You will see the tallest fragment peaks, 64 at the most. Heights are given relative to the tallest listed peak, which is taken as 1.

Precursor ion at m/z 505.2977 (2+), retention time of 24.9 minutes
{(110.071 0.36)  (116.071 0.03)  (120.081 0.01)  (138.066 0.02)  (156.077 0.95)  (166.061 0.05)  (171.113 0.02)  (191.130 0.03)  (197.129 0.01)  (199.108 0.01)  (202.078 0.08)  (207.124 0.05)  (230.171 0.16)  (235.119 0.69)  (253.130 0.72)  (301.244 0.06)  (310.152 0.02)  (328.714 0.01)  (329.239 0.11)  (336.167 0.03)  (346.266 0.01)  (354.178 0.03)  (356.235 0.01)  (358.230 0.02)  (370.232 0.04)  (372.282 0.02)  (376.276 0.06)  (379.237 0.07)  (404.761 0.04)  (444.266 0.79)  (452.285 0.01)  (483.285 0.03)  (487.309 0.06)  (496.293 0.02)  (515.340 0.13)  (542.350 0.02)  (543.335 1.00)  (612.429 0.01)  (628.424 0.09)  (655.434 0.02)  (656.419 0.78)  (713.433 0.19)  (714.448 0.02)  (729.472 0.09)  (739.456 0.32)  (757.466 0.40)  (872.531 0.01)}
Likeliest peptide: [+229.1629]-VDVITPH
Reliability: confident
PTMs: a TMT 6/10/11-plex tag on the N-terminus; Formula: C43[13C]4H77N10[15N]O13; Precursor mass error: +0.2 ppm; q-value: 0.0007; Observed mass: 1008.581 Da; Cleavage: one end was not made by the enzyme; Order taken from the database: none
Annotated peaks:
110.071	imm H
138.066	y1-H2O
156.077	y1
171.113	internal TP-CO
199.108	internal TP
230.171	cleaved tag
235.119	y2-H2O
253.130	y2
301.244	a1
329.239	b1
336.167	y3-H2O
354.178	y3
444.266	b2
496.293	p-H2O^2
515.340	a3
543.335	b3
628.424	a4
656.419	b4
729.472	a5
739.456	b5-H2O
757.466	b5

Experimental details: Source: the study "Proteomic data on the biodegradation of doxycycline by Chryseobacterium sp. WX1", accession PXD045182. Species sampled: Chryseobacterium sp. P567. The peptides result from digestion with trypsin. Instrument: Orbitrap Exploris 480, HCD.